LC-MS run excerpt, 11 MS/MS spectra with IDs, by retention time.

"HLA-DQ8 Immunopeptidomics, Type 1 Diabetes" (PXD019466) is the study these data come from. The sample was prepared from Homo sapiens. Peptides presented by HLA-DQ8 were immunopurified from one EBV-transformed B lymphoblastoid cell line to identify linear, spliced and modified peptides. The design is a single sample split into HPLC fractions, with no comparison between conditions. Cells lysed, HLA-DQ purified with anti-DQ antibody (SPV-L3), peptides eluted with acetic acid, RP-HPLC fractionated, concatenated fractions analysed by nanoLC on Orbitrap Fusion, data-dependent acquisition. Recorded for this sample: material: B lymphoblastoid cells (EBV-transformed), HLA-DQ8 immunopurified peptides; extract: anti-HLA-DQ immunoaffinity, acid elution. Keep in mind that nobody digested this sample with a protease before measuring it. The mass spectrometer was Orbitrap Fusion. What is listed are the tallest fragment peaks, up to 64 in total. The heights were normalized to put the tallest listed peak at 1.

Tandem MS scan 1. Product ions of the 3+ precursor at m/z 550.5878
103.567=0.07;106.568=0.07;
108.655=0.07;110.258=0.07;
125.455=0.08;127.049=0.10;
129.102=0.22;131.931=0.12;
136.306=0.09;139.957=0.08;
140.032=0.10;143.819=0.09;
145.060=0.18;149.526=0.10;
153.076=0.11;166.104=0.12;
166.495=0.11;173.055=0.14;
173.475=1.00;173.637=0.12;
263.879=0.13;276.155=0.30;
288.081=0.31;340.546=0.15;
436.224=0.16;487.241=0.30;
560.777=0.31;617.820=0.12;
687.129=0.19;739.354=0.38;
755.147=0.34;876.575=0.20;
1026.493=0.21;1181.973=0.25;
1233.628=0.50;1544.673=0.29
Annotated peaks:
m/z 276.155: y(2) +KE
m/z 487.241: y(8)++
m/z 560.777: y(9)++ +F
m/z 1233.628: y(10) +I
m/z 739.354: y(12)++ +DE
m/z 173.055: b(2) +DG
m/z 288.081: b(3) +D
m/z 145.060: a(2)
ID: DGDEIFHVDM[Oxidation]AKKE (90%)
Bond coverage: 6 of 13; Precursor neutral mass: 1648.742 Da; Order not fixed by the main ion series: D1-G2, H7-K12, K13-E14

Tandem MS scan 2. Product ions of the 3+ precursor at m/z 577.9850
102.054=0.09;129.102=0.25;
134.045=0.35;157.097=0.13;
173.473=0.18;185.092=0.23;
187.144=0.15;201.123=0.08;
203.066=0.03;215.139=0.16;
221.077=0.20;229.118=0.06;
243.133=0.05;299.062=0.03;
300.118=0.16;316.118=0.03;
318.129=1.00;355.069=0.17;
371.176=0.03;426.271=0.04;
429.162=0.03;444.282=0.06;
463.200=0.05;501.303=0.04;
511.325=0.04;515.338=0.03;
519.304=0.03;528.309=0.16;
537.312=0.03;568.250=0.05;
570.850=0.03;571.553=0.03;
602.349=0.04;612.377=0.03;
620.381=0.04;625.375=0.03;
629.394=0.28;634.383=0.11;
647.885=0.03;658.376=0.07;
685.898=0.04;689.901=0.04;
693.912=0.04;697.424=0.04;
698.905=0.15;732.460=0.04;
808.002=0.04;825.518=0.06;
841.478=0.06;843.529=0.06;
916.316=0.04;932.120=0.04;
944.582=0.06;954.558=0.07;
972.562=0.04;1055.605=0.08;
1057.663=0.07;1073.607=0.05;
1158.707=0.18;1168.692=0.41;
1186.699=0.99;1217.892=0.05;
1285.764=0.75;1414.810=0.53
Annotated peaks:
m/z 134.045: y(1) +D
m/z 221.077: y(2) +S
m/z 318.129: y(3) +P
m/z 444.282: b(4)
m/z 501.303: b(5) +G
m/z 629.394: b(6) +K
m/z 843.529: b(8) +TI
m/z 944.582: b(9) +T
m/z 1057.663: b(10) +L
m/z 1186.699: b(11) +E
m/z 1285.764: b(12) +V
m/z 1414.810: b(13) +E
m/z 203.066: y(2)-H2O
m/z 300.118: y(3)-H2O
m/z 429.162: y(4)-H2O
m/z 426.271: b(4)-H2O
m/z 612.377: b(6)-NH3
m/z 825.518: b(8)-H2O
m/z 1168.692: b(11)-H2O
m/z 634.383: b(12)-H2O++
m/z 698.905: b(13)-H2O++
m/z 1158.707: a(11)
m/z 157.097: internal PS-CO
m/z 185.092: internal PS
m/z 187.144: internal TL-CO
m/z 201.123: internal EV-CO
m/z 215.139: internal TL
m/z 229.118: internal EV
m/z 243.133: internal LE
m/z 102.054: E immonium
ID: KTLTGKTITLEVEPSD (99%)
Bond coverage: 11 of 15; Precursor neutral mass: 1730.933 Da; Order not fixed by the main ion series: K1-T4, T7-I8

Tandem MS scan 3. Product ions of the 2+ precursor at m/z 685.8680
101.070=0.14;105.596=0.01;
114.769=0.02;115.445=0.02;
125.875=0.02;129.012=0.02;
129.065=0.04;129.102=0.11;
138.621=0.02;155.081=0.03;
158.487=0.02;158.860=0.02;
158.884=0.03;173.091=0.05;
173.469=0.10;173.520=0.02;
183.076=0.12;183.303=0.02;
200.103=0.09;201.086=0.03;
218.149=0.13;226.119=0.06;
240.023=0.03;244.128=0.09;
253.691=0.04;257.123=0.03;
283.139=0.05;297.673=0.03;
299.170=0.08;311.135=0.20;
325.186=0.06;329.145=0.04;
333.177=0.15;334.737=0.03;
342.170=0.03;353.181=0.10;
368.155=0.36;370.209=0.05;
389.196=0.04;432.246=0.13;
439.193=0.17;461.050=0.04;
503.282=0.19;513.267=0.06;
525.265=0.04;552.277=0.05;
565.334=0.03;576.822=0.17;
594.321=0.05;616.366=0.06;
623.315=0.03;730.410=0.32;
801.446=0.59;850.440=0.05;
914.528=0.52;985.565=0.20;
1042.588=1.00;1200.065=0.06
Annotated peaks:
m/z 218.149: y(2) +KA
m/z 333.177: y(3) +D
m/z 432.246: y(4) +V
m/z 503.282: y(5) +A
m/z 616.366: y(6) +I
m/z 730.410: y(7) +N
m/z 801.446: y(8) +A
m/z 914.528: y(9) +L
m/z 985.565: y(10) +A
m/z 1042.588: y(11) +G
m/z 201.086: b(2) +EA
m/z 329.145: b(3) +Q
m/z 576.822: y(12)-H2O++
m/z 183.076: b(2)-H2O
m/z 311.135: b(3)-H2O
m/z 368.155: b(4)-H2O
m/z 439.193: b(5)-H2O
m/z 552.277: b(6)-H2O
m/z 623.315: b(7)-H2O
m/z 850.440: b(9)-H2O
m/z 173.091: a(2)
m/z 129.065: internal GA
m/z 200.103: internal AQ
m/z 244.128: internal DK
m/z 257.123: internal AQG
m/z 299.170: internal LAN
m/z 370.209: internal QGAL
m/z 101.070: Q immonium
ID: EAQGALANIAVDKA (99%)
Bond coverage: 11 of 13; Precursor neutral mass: 1369.721 Da; Order not fixed by the main ion series: E1-A2, K13-A14

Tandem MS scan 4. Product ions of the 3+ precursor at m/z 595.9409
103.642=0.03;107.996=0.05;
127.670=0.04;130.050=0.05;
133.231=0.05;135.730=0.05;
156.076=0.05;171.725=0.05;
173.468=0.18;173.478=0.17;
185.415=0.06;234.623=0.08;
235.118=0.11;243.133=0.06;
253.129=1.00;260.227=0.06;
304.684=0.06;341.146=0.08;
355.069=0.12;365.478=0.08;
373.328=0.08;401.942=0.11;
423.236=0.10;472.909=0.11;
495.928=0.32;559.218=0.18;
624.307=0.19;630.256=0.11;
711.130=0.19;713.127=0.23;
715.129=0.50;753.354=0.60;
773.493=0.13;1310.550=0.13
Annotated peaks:
m/z 156.076: y(1) +H
m/z 253.129: y(2) +P
m/z 423.236: y(4) +GL
m/z 624.307: y(6) +NS
m/z 753.354: y(7) +E
m/z 235.118: y(2)-H2O
m/z 341.146: b(4)-H2O
m/z 559.218: b(6)-H2O
m/z 630.256: b(7)-H2O
m/z 243.133: internal IE
ID: ESAAM[Oxidation]AASANIENSGLPH (90%)
Bond coverage: 5 of 17; Precursor neutral mass: 1784.801 Da; Order not fixed by the main ion series: E1-I11, N13-S14, G15-L16

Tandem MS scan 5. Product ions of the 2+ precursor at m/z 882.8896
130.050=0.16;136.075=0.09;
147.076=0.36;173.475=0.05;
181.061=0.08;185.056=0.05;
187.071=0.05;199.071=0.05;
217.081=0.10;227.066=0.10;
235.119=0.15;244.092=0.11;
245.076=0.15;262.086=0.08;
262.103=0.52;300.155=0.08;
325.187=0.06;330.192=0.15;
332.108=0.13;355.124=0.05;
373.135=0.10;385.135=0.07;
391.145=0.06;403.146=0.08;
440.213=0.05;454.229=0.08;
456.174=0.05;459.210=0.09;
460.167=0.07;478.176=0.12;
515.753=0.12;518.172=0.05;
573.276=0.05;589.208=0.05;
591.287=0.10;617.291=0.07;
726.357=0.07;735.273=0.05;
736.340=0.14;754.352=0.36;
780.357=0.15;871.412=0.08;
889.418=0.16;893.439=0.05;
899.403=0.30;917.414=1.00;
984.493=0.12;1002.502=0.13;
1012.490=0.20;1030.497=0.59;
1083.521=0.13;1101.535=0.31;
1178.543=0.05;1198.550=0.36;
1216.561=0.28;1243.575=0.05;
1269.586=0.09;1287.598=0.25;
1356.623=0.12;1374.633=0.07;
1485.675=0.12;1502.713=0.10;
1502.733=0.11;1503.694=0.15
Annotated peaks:
m/z 147.076: y(1) +Q
m/z 262.103: y(2) +D
m/z 391.145: y(3) +E
m/z 478.176: y(4) +S
m/z 735.273: y(7) +ADA
m/z 235.119: b(2) +HP
m/z 591.287: b(5) +INE
m/z 754.352: b(6) +Y
m/z 917.414: b(7) +Y
m/z 459.210: b(7)++
m/z 1030.497: b(8) +I
m/z 515.753: b(8)++
m/z 1101.535: b(9) +A
m/z 1216.561: b(10) +D
m/z 1287.598: b(11) +A
m/z 1374.633: b(12) +S
m/z 130.050: y(1)-NH3
m/z 244.092: y(2)-H2O
m/z 245.076: y(2)-NH3
m/z 373.135: y(3)-H2O
m/z 460.167: y(4)-H2O
m/z 330.192: b(3)-H2O
m/z 573.276: b(5)-H2O
m/z 736.340: b(6)-H2O
m/z 899.403: b(7)-H2O
m/z 1012.490: b(8)-H2O
m/z 1083.521: b(9)-H2O
m/z 1198.550: b(10)-H2O
m/z 1269.586: b(11)-H2O
m/z 1356.623: b(12)-H2O
m/z 1485.675: b(13)-H2O
m/z 726.357: a(6)
m/z 889.418: a(7)
m/z 1002.502: a(8)
m/z 187.071: internal AD
m/z 199.071: internal SE-H2O
m/z 217.081: internal SE
m/z 300.155: internal IAD
m/z 325.187: internal PIN
m/z 332.108: internal SED
m/z 403.146: internal DASE
m/z 454.229: internal PINE
m/z 456.174: internal EYY
m/z 617.291: internal PINEY
m/z 780.357: internal PINEYY
m/z 136.075: Y immonium
ID: HPINEYYIADASEDQ (99%)
Bond coverage: 11 of 14; Precursor neutral mass: 1763.765 Da; Order not fixed by the main ion series: H1-P2, I3-E5

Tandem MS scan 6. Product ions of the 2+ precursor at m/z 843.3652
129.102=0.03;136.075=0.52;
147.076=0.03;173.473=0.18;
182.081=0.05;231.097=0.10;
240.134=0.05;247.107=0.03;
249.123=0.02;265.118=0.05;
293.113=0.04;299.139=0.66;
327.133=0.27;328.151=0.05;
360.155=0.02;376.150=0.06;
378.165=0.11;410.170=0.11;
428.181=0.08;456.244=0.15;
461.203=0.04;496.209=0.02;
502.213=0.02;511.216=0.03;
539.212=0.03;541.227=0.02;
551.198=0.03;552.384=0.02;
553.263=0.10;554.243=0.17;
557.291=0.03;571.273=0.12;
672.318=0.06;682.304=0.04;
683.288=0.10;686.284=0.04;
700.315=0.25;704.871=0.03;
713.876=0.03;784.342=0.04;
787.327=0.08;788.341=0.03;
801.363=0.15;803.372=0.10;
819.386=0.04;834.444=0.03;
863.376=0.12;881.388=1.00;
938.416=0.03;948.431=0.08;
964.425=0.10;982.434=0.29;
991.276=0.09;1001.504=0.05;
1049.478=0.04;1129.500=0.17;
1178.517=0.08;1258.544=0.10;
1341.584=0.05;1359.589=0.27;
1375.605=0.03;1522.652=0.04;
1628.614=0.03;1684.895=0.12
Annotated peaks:
m/z 182.081: y(1) +Y
m/z 554.243: y(4) +KDE
m/z 683.288: y(5) +E
m/z 784.342: y(6) +T
m/z 881.388: y(7) +P
m/z 982.434: y(8) +T
m/z 1129.500: y(9) +F
m/z 1258.544: y(10) +E
m/z 1359.589: y(11) +T
m/z 1522.652: y(12) +Y
m/z 327.133: b(2) +YY
m/z 428.181: b(3) +T
m/z 1375.605: b(11)
m/z 293.113: y(2)-H2O
m/z 863.376: y(7)-H2O
m/z 964.425: y(8)-H2O
m/z 1341.584: y(11)-H2O
m/z 410.170: b(3)-H2O
m/z 539.212: b(4)-H2O
m/z 686.284: b(5)-H2O
m/z 787.327: b(6)-H2O
m/z 299.139: a(2)
m/z 231.097: internal TE
m/z 247.107: internal YT-H2O
m/z 249.123: internal FT
m/z 265.118: internal YT
m/z 328.151: internal PTE
m/z 360.155: internal TEF-H2O
m/z 378.165: internal TEF
m/z 456.244: internal PTEK
m/z 502.213: internal EKDE
m/z 541.227: internal YTEF
m/z 571.273: internal PTEKD
m/z 700.315: internal PTEKDE
m/z 136.075: Y immonium
ID: YYTEFTPTEKDEY (99%)
Bond coverage: 11 of 12; Precursor neutral mass: 1684.716 Da; Order not fixed by the main ion series: K10-D11

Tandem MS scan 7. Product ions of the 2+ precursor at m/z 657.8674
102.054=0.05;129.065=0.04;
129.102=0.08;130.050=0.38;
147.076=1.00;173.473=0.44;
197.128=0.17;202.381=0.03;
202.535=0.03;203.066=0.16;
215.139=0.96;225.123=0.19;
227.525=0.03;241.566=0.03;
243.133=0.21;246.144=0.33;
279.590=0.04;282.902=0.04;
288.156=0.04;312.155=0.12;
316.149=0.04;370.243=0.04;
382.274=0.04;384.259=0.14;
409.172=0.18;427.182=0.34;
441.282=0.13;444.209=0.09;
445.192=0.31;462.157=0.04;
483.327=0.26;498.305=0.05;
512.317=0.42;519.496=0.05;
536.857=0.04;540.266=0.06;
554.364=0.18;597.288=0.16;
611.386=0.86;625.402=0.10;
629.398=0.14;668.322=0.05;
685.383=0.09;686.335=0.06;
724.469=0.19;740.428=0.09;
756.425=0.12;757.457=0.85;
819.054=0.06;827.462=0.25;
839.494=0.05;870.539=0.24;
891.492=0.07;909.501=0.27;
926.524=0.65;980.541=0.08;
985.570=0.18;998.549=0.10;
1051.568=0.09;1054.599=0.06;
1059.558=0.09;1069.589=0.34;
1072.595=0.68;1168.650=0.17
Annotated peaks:
m/z 147.076: y(1) +Q
m/z 246.144: y(2) +V
m/z 629.398: y(6)
m/z 757.457: y(8) +GA
m/z 870.539: y(9) +I
m/z 985.570: y(10) +D
m/z 1072.595: y(11) +S
m/z 243.133: b(2) +EI
m/z 445.192: b(4) +SD
m/z 686.335: b(7) +IGA
m/z 998.549: b(10) +KIA
m/z 1069.589: b(11) +A
m/z 1168.650: b(12) +V
m/z 129.065: y(1)-H2O
m/z 130.050: y(1)-NH3
m/z 740.428: y(8)-NH3
m/z 1054.599: y(11)-H2O
m/z 225.123: b(2)-H2O
m/z 312.155: b(3)-H2O
m/z 427.182: b(4)-H2O
m/z 540.266: b(5)-H2O
m/z 597.288: b(6)-H2O
m/z 668.322: b(7)-H2O
m/z 909.501: b(9)-H2O
m/z 980.541: b(10)-H2O
m/z 1051.568: b(11)-H2O
m/z 102.054: a(1)
m/z 215.139: a(2)
m/z 203.066: internal SD
m/z 316.149: internal ISD
m/z 370.243: internal IGAK
m/z 384.259: internal AKIA
ID: EISDIGAKIAAVQ (99%)
Bond coverage: 8 of 12; Precursor neutral mass: 1313.720 Da; Order not fixed by the main ion series: E1-I2, G6-A7, K8-A10

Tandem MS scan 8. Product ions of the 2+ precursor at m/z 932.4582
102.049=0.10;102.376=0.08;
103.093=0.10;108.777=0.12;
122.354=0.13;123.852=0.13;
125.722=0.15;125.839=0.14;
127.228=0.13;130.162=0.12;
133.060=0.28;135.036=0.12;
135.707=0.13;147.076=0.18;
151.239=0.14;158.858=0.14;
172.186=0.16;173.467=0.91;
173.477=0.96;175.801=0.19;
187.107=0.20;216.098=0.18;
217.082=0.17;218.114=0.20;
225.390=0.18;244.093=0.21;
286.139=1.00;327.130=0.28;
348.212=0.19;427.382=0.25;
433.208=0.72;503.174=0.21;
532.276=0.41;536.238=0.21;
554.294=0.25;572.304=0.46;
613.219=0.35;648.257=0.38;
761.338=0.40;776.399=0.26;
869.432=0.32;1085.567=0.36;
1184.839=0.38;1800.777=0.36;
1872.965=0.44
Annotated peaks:
m/z 133.060: y(1) +N
m/z 648.257: y(6)
m/z 761.338: y(7) +I
m/z 286.139: b(3) +DVA
m/z 433.208: b(4) +F
m/z 532.276: b(5) +V
m/z 503.174: y(5)-NH3
m/z 1085.567: b(10)-H2O
m/z 187.107: a(2)
ID: DVAFVKDQTVIQNTDGN (90%)
Bond coverage: 6 of 16; Precursor neutral mass: 1862.902 Da; Order not fixed by the main ion series: D1-A3, K6-V10, Q12-G16

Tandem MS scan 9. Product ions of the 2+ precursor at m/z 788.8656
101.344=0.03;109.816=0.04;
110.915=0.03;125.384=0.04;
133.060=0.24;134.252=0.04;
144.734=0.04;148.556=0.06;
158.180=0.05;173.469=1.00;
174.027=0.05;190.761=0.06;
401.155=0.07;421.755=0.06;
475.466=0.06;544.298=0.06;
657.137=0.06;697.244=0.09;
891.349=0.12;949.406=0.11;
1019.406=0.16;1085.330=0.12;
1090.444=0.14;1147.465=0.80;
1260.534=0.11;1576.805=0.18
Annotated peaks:
m/z 133.060: y(1) +N
m/z 891.349: b(8)
m/z 1019.406: b(10) +AG
m/z 1090.444: b(11) +A
m/z 1147.465: b(12) +G
ID: DTHSSTFDAGAGIALN (90%)
Bond coverage: 5 of 15; Precursor neutral mass: 1575.717 Da; Order not fixed by the main ion series: D1-D8, A9-G10, I13-L15

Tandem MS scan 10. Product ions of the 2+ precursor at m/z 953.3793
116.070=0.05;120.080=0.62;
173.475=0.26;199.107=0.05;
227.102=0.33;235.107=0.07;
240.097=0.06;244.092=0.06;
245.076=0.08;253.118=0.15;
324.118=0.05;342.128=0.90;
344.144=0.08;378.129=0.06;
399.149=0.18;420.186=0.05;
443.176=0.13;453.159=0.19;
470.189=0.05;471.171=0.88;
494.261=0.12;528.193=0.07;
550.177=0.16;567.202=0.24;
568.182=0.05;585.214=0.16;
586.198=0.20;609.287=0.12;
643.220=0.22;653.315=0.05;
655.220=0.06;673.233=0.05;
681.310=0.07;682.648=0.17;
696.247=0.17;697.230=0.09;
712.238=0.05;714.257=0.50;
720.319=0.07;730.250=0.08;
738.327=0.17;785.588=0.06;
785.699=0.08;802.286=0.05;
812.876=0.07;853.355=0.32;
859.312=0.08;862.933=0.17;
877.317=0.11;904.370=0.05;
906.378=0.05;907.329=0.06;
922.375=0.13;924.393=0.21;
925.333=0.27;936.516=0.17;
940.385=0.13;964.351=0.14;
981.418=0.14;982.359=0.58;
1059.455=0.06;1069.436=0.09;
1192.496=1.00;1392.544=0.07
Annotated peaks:
m/z 253.118: y(2) +FS
m/z 925.333: y(8)
m/z 982.359: y(9) +G
m/z 1192.496: y(11) +PL
m/z 244.092: b(2) +EN
m/z 470.189: b(4) +PE
m/z 585.214: b(5) +D
m/z 714.257: b(6) +E
m/z 924.393: b(8) +PL
m/z 981.418: b(9) +G
m/z 235.107: y(2)-H2O
m/z 907.329: y(8)-H2O
m/z 964.351: y(9)-H2O
m/z 324.118: b(3)-NH3
m/z 453.159: b(4)-NH3
m/z 567.202: b(5)-H2O
m/z 568.182: b(5)-NH3
m/z 696.247: b(6)-H2O
m/z 697.230: b(6)-NH3
m/z 906.378: b(8)-H2O
m/z 199.107: internal PE-CO
m/z 227.102: internal PE
m/z 245.076: internal ED
m/z 342.128: internal PED
m/z 399.149: internal GPED
m/z 471.171: internal PEDE
m/z 494.261: internal PLGPE
m/z 586.198: internal PEDED
m/z 609.287: internal PLGPED
m/z 673.233: internal PEDEDS
m/z 681.310: internal PEDEPL
m/z 120.080: F immonium
ID: ENPEDEPLGPEDEDSFS (90%)
Bond coverage: 7 of 16; Precursor neutral mass: 1904.744 Da; Order not fixed by the main ion series: E1-N2, P3-E4, P7-L8, P10-S15, F16-S17

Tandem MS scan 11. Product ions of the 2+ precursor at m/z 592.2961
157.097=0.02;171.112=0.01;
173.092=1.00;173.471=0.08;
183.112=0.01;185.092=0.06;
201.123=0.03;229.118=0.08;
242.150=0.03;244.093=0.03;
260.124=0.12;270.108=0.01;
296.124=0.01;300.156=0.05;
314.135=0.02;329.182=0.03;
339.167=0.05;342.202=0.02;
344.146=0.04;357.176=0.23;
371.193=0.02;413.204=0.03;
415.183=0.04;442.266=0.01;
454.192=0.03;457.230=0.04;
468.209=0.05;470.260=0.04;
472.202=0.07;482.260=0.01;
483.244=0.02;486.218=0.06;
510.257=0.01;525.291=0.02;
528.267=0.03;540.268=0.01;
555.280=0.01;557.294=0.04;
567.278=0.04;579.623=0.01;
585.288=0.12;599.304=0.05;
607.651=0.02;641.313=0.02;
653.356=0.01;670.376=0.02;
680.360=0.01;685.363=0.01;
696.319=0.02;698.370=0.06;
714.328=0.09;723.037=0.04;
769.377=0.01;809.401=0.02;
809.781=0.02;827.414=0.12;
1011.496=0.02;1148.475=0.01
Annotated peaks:
m/z 173.092: y(2) +PG
m/z 260.124: y(3) +S
m/z 357.176: y(4) +P
m/z 486.218: y(5) +E
m/z 599.304: y(6) +L
m/z 229.118: b(2) +LD
m/z 342.202: b(3) +L
m/z 457.230: b(4) +D
m/z 528.267: b(5) +A
m/z 585.288: b(6) +G
m/z 698.370: b(7) +L
m/z 827.414: b(8) +E
m/z 1011.496: b(10) +PS
m/z 339.167: y(4)-H2O
m/z 468.209: y(5)-H2O
m/z 510.257: b(5)-H2O
m/z 567.278: b(6)-H2O
m/z 680.360: b(7)-H2O
m/z 809.401: b(8)-H2O
m/z 201.123: a(2)
m/z 557.294: a(6)
m/z 670.376: a(7)
m/z 157.097: internal PS-CO
m/z 171.112: internal GL
m/z 185.092: internal PS
m/z 242.150: internal AGL
m/z 244.093: internal DAG
m/z 296.124: internal EPS-H2O
m/z 300.156: internal LDA
m/z 314.135: internal EPS
m/z 344.146: internal DLD
m/z 371.193: internal AGLE
m/z 415.183: internal DLDA
ID: LDLDAGLEPSPG (99%)
Bond coverage: 9 of 11; Precursor neutral mass: 1182.578 Da; Order not fixed by the main ion series: L1-D2, P11-G12